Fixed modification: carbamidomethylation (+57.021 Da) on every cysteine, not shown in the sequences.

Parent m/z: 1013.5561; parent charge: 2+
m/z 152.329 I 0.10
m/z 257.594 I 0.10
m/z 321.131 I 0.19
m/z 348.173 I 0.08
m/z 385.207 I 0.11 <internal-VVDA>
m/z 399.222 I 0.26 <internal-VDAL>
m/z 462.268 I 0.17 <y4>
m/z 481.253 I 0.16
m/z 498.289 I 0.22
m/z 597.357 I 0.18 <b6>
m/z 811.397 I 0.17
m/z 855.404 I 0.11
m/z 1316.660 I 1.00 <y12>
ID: IVVVDALPCLAALNDPAFK (0.60)

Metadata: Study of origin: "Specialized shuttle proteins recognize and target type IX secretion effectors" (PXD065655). The specimen is from Flavobacterium johnsoniae. Sample details: strain: CJ1827 (streptomycin-resistant derivative of ATCC 17061); material: cell lysate; medium: Casitone Yeast Extract (CYE); extract: anti-GFP co-immunoprecipitation after DSSO cross-linking. The digest was prepared with trypsin. The data come from Q Exactive Plus. Processing: isotope clusters collapsed and converted to charge 1; other peaks left as measured.